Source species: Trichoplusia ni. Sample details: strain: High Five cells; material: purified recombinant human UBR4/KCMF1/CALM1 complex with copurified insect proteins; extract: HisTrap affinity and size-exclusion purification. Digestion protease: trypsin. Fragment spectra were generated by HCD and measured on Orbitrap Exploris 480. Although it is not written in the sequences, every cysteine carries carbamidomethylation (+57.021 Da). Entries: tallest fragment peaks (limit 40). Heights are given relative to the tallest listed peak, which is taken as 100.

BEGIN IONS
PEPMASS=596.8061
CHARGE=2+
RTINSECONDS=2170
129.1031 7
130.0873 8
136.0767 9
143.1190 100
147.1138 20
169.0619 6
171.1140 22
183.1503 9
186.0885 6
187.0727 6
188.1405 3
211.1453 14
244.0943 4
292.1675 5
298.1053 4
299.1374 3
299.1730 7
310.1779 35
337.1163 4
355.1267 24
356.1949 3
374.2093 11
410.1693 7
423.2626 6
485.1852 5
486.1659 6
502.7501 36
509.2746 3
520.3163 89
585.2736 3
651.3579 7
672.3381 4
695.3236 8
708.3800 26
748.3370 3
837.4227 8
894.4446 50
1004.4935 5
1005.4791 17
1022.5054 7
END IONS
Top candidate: GIQGEGMPLYK (0.99)
Chemical formula: C53H85N13O16S
Theoretical neutral mass: 1191.5958 Da
Share of listed intensity explained: 87%
Peak labels:
143.1190: a2
520.3163: y4
894.4446: y8
502.7501: y9-H2O++
310.1779: y2
708.3800: y6
171.1140: b2
147.1138: y1
1005.4791: y9-NH3
211.1453: internal PL
374.2093: internal PLY
183.1503: internal PL-CO
136.0767: imm Y
837.4227: y7
130.0873: y1-NH3
1022.5054: y9
129.1031: y1-H2O
299.1730: b3
651.3579: y5
186.0885: internal QG
423.2626: y3
169.0619: internal GE-H2O
187.0727: internal GE
1004.4935: y9-H2O
292.1675: y2-H2O
244.0943: internal GEG
356.1949: b4